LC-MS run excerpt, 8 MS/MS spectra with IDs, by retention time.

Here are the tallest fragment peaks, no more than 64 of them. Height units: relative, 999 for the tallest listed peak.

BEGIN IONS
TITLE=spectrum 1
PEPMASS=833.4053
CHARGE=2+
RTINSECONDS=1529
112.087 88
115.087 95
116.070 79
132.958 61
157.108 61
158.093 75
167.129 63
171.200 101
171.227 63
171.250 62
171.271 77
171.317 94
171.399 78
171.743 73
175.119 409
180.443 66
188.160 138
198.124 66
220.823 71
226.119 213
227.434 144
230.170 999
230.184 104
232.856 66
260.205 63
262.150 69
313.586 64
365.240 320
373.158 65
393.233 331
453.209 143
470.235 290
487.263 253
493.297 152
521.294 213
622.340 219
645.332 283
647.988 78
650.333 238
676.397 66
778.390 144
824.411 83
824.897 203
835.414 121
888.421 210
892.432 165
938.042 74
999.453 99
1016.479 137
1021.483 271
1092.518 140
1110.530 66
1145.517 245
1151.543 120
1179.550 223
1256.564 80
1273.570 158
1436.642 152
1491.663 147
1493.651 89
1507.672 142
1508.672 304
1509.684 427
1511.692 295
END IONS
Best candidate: [TMT6plex]-YQEQGGEASPQSR
Confidence in the match: 0.99
Peak identities: 175.119 y1; 262.150 y2; 487.263 y4; 645.332 y6; 888.421 y9; 1016.479 y10; 1145.517 y11; 1273.570 y12; 393.233 b1; 521.294 b2; 650.333 b3; 778.390 b4; 835.414 b5; 892.432 b6; 1021.483 b7; 1092.518 b8; 1179.550 b9; 157.108 y1-H2O; 158.093 y1-NH3; 470.235 y4-NH3; 999.453 y10-NH3; 1256.564 y12-NH3; 365.240 a1; 493.297 a2; 622.340 a3; 824.411 parent-H2O++; 824.897 parent-NH3++; 198.124 internal PQ-CO; 226.119 internal PQ; 112.087 immonium R-NH3; 230.170 tag ion

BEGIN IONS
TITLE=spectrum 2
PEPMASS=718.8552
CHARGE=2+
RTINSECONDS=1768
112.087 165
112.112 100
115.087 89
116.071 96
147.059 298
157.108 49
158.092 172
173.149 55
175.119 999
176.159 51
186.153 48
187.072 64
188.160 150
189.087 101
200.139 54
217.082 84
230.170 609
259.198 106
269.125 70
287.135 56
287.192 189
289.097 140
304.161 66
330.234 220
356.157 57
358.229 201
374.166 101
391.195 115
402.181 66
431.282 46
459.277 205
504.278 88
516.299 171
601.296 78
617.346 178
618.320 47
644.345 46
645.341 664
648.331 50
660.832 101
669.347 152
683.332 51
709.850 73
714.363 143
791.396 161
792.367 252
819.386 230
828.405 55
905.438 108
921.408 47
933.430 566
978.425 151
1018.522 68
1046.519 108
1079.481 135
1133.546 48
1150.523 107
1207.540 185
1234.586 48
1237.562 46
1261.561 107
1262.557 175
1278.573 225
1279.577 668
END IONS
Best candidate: [+229.1629]-GATGEC[+71.0371]NISER
Confidence in the match: 0.90
Peak identities: 175.119 y1; 304.161 y2; 391.195 y3; 504.278 y4; 618.320 y5; 792.367 y6; 921.408 y7; 978.425 y8; 1079.481 y9; 1150.523 y10; 287.192 b1; 358.229 b2; 459.277 b3; 516.299 b4; 645.341 b5; 819.386 b6; 933.430 b7; 1046.519 b8; 1133.546 b9; 157.108 y1-H2O; 158.092 y1-NH3; 287.135 y2-NH3; 374.166 y3-NH3; 601.296 y5-NH3; 259.198 a1; 330.234 a2; 431.282 a3; 617.346 a5; 791.396 a6; 905.438 a7; 1018.522 a8; 709.850 parent-H2O++; 187.072 internal GE; 189.087 internal SE-CO; 217.082 internal SE; 289.097 internal C[+71.0371]N; 402.181 internal C[+71.0371]NI; 112.087 immonium R-NH3; 230.170 tag ion

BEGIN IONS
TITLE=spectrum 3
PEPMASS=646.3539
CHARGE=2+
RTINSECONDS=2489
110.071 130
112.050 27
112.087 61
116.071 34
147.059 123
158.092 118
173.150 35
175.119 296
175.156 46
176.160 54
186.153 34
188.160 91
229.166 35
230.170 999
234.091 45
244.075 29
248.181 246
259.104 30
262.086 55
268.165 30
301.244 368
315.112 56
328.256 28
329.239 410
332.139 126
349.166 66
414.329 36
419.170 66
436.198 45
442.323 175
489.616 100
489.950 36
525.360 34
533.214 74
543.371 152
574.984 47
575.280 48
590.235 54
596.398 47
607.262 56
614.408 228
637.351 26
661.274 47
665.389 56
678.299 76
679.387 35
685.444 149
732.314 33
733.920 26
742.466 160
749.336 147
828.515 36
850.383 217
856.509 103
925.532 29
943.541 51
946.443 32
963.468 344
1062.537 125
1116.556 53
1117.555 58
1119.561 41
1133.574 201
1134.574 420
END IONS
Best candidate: [+229.1629]-VLTAAGNSC[+71.0371]R
Confidence in the match: 0.90
Peak identities: 175.119 y1; 349.166 y2; 436.198 y3; 607.262 y5; 678.299 y6; 749.336 y7; 850.383 y8; 963.468 y9; 329.239 b1; 442.323 b2; 543.371 b3; 614.408 b4; 685.444 b5; 742.466 b6; 856.509 b7; 943.541 b8; 158.092 y1-NH3; 332.139 y2-NH3; 419.170 y3-NH3; 533.214 y4-NH3; 590.235 y5-NH3; 661.274 y6-NH3; 732.314 y7-NH3; 946.443 y9-NH3; 525.360 b3-H2O; 596.398 b4-H2O; 925.532 b8-H2O; 301.244 a1; 414.329 a2; 828.515 a7; 637.351 parent-H2O++; 234.091 internal SC[+71.0371]-CO; 244.075 internal SC[+71.0371]-H2O; 259.104 internal GNS; 262.086 internal SC[+71.0371]; 112.087 immonium R-NH3; 230.170 tag ion

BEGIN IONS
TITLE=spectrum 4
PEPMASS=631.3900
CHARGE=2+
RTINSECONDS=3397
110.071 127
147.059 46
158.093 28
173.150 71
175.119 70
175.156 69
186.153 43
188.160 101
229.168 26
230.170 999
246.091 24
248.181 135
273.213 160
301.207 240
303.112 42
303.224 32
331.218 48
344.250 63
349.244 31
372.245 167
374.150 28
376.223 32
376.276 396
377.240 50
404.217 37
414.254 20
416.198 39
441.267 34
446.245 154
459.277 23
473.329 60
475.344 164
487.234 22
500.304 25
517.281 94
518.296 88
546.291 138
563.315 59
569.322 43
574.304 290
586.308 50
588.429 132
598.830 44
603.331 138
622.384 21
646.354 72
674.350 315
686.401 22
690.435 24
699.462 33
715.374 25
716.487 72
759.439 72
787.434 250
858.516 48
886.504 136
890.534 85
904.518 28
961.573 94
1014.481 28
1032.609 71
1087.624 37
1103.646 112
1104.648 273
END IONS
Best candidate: [+229.1629]-AAC[+71.0371]QLVK[+229.1629]
Confidence in the match: 0.90
Peak identities: 376.276 y1; 475.344 y2; 588.429 y3; 716.487 y4; 890.534 y5; 961.573 y6; 301.207 b1; 372.245 b2; 546.291 b3; 674.350 b4; 787.434 b5; 886.504 b6; 699.462 y4-NH3; 273.213 a1; 344.250 a2; 518.296 a3; 646.354 a4; 759.439 a5; 622.384 parent-H2O++; 374.150 internal AC[+71.0371]Q; 416.198 internal C[+71.0371]QL; 487.234 internal AC[+71.0371]QL; 230.170 tag ion

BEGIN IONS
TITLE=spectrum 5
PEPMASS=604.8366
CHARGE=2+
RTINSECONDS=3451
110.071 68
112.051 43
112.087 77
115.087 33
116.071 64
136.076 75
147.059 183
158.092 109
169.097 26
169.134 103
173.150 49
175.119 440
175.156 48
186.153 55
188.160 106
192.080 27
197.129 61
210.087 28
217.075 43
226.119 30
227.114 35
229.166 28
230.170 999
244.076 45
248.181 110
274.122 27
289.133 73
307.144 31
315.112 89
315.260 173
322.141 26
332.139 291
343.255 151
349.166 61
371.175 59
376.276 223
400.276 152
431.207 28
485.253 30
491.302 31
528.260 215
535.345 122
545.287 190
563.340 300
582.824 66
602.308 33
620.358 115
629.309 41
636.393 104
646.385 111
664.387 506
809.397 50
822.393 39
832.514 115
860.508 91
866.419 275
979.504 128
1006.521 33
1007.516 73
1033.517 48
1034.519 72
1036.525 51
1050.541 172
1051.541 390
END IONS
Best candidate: [+229.1629]-LGYTPVC[+71.0371]R
Confidence in the match: 0.90
Peak identities: 175.119 y1; 349.166 y2; 545.287 y4; 809.397 y6; 866.419 y7; 343.255 b1; 400.276 b2; 563.340 b3; 664.387 b4; 860.508 b6; 158.092 y1-NH3; 332.139 y2-NH3; 431.207 y3-NH3; 528.260 y4-NH3; 629.309 y5-NH3; 315.260 a1; 535.345 a3; 636.393 a4; 832.514 a6; 169.134 internal PV-CO; 197.129 internal PV; 274.122 internal VC[+71.0371]; 322.141 internal GYT; 371.175 internal PVC[+71.0371]; 112.087 immonium R-NH3; 136.076 immonium Y; 230.170 tag ion

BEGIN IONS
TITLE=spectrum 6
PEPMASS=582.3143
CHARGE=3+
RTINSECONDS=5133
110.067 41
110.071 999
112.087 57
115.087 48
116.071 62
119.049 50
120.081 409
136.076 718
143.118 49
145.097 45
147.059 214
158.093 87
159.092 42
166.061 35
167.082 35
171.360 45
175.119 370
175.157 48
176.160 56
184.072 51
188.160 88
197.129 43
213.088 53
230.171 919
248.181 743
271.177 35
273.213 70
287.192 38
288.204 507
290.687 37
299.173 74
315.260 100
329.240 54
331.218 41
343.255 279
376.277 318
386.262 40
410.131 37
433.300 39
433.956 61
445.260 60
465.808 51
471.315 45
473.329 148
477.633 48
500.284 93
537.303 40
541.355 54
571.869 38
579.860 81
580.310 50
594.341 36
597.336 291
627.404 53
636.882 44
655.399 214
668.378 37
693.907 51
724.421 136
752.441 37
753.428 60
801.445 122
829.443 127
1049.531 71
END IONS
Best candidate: [+229.1629]-LPTGGC[+71.0371]YGVPPDLR
Confidence in the match: 0.90
Peak identities: 175.119 y1; 288.204 y2; 500.284 y4; 597.336 y5; 299.173 y5++; 753.428 y7; 343.255 b1; 541.355 b3; 655.399 b5; 829.443 b6; 1049.531 b8; 158.093 y1-NH3; 271.177 y2-NH3; 580.310 y5-NH3; 315.260 a1; 627.404 a5; 801.445 a6; 112.087 immonium R-NH3; 136.076 immonium Y; 230.171 tag ion

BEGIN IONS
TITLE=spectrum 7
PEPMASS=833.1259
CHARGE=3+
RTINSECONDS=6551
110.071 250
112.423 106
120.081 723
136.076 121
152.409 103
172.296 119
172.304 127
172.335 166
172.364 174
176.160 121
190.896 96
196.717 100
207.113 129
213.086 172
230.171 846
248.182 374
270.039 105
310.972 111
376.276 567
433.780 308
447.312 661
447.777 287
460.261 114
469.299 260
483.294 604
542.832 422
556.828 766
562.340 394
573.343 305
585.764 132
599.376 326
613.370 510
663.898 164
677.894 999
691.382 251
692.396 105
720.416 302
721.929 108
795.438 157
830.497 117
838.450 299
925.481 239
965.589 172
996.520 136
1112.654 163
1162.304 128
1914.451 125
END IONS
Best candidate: [TMT6plex]-SK[TMT6plex]GYAFIEFASFEDAK[TMT6plex]
Confidence in the match: 0.99
Peak identities: 376.276 y1; 447.312 y2; 562.340 y3; 691.382 y4; 838.450 y5; 925.481 y6; 996.520 y7; 447.777 b4++; 965.589 b5; 483.294 b5++; 1112.654 b6; 556.828 b6++; 613.370 b7++; 677.894 b8++; 120.081 immonium F; 136.076 immonium Y; 230.171 tag ion

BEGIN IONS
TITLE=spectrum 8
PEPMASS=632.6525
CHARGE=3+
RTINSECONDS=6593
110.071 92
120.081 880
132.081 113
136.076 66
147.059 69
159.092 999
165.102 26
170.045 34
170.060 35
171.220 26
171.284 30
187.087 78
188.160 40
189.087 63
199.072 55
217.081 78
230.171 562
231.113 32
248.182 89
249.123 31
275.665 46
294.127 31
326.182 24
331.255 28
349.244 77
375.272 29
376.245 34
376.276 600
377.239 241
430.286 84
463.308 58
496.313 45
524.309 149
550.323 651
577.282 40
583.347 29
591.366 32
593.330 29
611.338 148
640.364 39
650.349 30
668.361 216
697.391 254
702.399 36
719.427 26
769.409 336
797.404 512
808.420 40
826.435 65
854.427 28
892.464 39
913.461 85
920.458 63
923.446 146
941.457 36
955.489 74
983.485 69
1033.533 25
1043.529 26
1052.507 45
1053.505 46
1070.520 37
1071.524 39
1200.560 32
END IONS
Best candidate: [+229.1629]-FFSGEWSEFC[+71.0371]K[+229.1629]
Confidence in the match: 0.90
Peak identities: 376.276 y1; 550.323 y2; 275.665 y2++; 697.391 y3; 826.435 y4; 913.461 y5; 377.239 b1; 524.309 b2; 611.338 b3; 668.361 b4; 797.404 b5; 983.485 b6; 1070.520 b7; 808.420 y4-H2O; 593.330 b3-H2O; 650.349 b4-H2O; 1052.507 b7-H2O; 349.244 a1; 496.313 a2; 583.347 a3; 640.364 a4; 769.409 a5; 955.489 a6; 189.087 internal SE-CO; 199.072 internal SE-H2O; 217.081 internal SE; 120.081 immonium F; 159.092 immonium W; 230.171 tag ion; 1053.505 b7-H2O iso1; 1071.524 b7 iso1

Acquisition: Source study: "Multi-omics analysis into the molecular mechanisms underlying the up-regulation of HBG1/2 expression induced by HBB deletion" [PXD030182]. The sample material stems from Homo sapiens. Conditions of this sample: strain: HUDEP2; material: cells; mixed conditions: wild type and HBB knockout. The peptides result from digestion with trypsin. Measured on LTQ Orbitrap (HCD).